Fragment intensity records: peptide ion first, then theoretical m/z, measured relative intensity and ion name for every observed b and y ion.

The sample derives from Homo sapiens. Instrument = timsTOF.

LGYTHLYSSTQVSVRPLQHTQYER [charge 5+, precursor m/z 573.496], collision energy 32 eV
334.176, 246 "b(3)+"
417.199, 690 "y(6)++"
435.224, 415 "b(4)+"
467.225, 372 "y(3)+"
562.275, 241 "b(10)++"
572.283, 540 "b(5)+"
586.296, 569 "y(9)++"
595.283, 898 "y(4)+"
626.304, 449 "b(11)++"
685.367, 328 "b(6)+"
696.331, 517 "y(5)+"
713.881, 294 "y(11)++"
757.397, 483 "y(12)++"
806.931, 565 "y(13)++"
833.390, 333 "y(6)+"
848.430, 164 "b(7)+"
870.961, 468 "y(14)++"
895.465, 459 "b(16)++"
921.484, 275 "y(15)++"
961.449, 222 "y(7)+"
965.000, 777 "y(16)++"
1008.516, 999 "y(17)++"
1090.048, 405 "y(18)++"
1146.590, 323 "y(19)++"
1171.585, 323 "y(9)+"

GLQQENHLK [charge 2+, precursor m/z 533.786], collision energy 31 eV
260.197, 391 "y(2)+"
299.171, 318 "b(3)+"
397.256, 238 "y(3)+"
511.299, 443 "y(4)+"
556.273, 307 "b(5)+"
640.341, 391 "y(5)+"
768.400, 553 "y(6)+"
807.374, 205 "b(7)+"
896.458, 999 "y(7)+"
920.458, 344 "b(8)+"

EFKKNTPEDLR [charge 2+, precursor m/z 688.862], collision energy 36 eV
288.203, 999 "y(2)+"
403.230, 272 "y(3)+"
405.213, 68 "b(3)+"
532.273, 109 "y(4)+"
647.351, 128 "b(5)+"
844.416, 116 "y(7)+"
845.452, 248 "b(7)+"
974.494, 58 "b(8)+"
1089.521, 299 "b(9)+"
1100.606, 128 "y(9)+"
1202.605, 56 "b(10)+"

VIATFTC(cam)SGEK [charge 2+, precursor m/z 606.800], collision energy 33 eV
213.160, 261 "b(2)+"
284.197, 272 "b(3)+"
333.177, 139 "y(3)+"
385.245, 165 "b(4)+"
420.209, 58 "y(4)+"
580.240, 102 "y(5)+"
681.287, 173 "y(6)+"
828.356, 215 "y(7)+"
880.423, 86 "b(8)+"
929.403, 292 "y(8)+"
937.445, 99 "b(9)+"
1000.440, 999 "y(9)+"
1066.487, 74 "b(10)+"
1113.525, 182 "y(10)+"

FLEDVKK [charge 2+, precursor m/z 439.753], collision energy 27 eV
275.208, 350 "y(2)+"
374.276, 999 "y(3)+"
489.303, 385 "y(4)+"
505.229, 634 "b(4)+"
604.298, 147 "b(5)+"
618.346, 791 "y(5)+"
731.430, 401 "y(6)+"
732.393, 314 "b(6)+"

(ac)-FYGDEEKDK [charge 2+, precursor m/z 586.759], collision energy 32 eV
262.140, 314 "y(2)+"
353.150, 267 "b(2)+"
390.235, 403 "y(3)+"
410.171, 341 "b(3)+"
519.277, 225 "y(4)+"
525.198, 275 "b(4)+"
648.320, 248 "y(5)+"
654.241, 356 "b(5)+"
763.347, 345 "y(6)+"
783.283, 159 "b(6)+"
820.368, 999 "y(7)+"
911.378, 263 "b(7)+"
983.432, 298 "y(8)+"
1026.405, 213 "b(8)+"

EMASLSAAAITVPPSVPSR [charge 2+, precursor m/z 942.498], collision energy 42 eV
332.127, 777 "b(3)+"
359.204, 803 "y(3)+"
419.159, 542 "b(4)+"
458.272, 483 "y(4)+"
532.244, 620 "b(5)+"
545.304, 274 "y(5)+"
642.357, 483 "y(6)+"
690.313, 901 "b(7)+"
739.410, 783 "y(7)+"
761.350, 229 "b(8)+"
832.387, 561 "b(9)+"
838.478, 999 "y(8)+"
939.526, 979 "y(9)+"
945.471, 457 "b(10)+"
1046.519, 424 "b(11)+"
1052.610, 385 "y(10)+"
1194.684, 215 "y(12)+"
1352.753, 242 "y(14)+"

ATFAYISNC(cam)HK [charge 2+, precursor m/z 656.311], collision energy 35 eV
320.160, 693 "b(3)+"
444.202, 306 "y(3)+"
554.261, 335 "b(5)+"
645.277, 846 "y(5)+"
667.345, 576 "b(6)+"
758.361, 489 "y(6)+"
921.425, 423 "y(7)+"
992.462, 999 "y(8)+"
1139.530, 292 "y(9)+"